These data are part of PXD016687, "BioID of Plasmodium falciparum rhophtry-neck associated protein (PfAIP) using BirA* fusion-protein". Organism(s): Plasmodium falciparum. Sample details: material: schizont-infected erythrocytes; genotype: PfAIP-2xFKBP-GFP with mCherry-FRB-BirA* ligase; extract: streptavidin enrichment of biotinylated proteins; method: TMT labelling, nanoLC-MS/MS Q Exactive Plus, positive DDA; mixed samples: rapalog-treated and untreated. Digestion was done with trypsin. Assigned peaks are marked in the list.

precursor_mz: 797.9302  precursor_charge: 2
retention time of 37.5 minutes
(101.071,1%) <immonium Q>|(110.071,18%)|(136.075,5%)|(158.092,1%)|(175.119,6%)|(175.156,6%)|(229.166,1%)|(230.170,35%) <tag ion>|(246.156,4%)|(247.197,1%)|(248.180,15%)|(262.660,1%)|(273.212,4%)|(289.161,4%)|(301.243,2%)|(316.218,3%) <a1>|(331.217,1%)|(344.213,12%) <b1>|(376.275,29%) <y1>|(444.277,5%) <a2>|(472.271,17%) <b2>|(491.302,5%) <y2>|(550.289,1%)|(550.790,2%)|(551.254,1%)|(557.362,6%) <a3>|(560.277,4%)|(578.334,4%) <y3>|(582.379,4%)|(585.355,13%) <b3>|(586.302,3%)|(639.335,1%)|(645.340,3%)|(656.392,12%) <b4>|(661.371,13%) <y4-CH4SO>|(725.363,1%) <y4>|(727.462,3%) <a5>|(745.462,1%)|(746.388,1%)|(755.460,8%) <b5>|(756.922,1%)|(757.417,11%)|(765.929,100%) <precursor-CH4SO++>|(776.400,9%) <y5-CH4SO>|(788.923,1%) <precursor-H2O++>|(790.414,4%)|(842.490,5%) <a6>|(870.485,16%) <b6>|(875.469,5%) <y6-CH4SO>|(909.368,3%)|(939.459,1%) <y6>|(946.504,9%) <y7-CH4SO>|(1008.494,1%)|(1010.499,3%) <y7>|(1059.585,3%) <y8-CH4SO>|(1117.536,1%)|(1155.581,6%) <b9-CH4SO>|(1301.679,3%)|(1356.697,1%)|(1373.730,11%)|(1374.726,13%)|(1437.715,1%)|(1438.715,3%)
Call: [+229.1629]-NQIAVDM[+15.9949]SDK[+229.1629]
Match confidence: 0.99
Modified residues: a TMT 6/10/11-plex tag on the N-terminus, oxidation on M7 and a TMT 6/10/11-plex tag on K10 | Formula: C61[13C]8H117N15[15N]2O23S | Error: +1.3 ppm | Intensity explained: 69% | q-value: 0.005 | Organism: Plasmodium falciparum | Observed mass: 1593.846 Da | Cleavage: one end was not made by the enzyme | Order not shown by the fragments: none